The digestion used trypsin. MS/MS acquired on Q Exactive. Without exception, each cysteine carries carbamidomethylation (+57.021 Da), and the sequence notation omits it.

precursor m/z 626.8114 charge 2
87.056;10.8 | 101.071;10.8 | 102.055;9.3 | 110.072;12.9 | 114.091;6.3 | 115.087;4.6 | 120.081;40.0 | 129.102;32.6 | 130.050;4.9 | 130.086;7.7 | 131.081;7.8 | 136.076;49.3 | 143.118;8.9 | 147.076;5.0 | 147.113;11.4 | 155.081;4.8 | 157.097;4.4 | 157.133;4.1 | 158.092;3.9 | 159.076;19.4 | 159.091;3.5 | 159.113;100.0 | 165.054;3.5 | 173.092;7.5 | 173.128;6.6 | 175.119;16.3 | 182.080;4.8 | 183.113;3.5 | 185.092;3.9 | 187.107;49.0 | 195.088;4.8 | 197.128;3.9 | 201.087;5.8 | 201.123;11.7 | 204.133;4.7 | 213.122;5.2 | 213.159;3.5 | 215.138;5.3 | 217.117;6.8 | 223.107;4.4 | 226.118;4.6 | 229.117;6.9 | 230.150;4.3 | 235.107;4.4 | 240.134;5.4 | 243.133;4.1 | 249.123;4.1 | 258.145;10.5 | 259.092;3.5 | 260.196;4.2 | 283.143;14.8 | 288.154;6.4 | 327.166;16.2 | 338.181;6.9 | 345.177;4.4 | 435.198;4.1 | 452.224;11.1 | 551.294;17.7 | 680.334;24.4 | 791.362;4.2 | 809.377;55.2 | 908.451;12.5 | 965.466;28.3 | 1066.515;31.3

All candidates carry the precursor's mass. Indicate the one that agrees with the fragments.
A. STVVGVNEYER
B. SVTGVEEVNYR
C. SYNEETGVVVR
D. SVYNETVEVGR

Option B.

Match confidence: confident
Annotated peaks: 159.11 -> a2 | 809.38 -> y6 | 136.08 -> imm Y | 187.11 -> b2 | 129.10 -> GV-CO internal | 1066.52 -> y9 | 965.47 -> y8 | 680.33 -> y5 | 159.08 -> TG internal | 551.29 -> y4 | 175.12 -> y1 | 327.17 -> b4-H2O | 908.45 -> y7 | 201.12 -> VT internal | 452.22 -> y3 | 87.06 -> imm N | 258.15 -> VTG internal | 102.06 -> imm E | 131.08 -> TG-CO internal | 338.18 -> y2 | 229.12 -> VE internal | 173.13 -> VT-CO internal | 288.15 -> b3 | 240.13 -> VTG-H2O internal | 157.10 -> GV internal | 345.18 -> b4 | 791.36 -> y6-H2O | 435.20 -> y3-NH3 | 158.09 -> y1-NH3 | 259.09 -> EE internal | 183.11 -> VT-H2O internal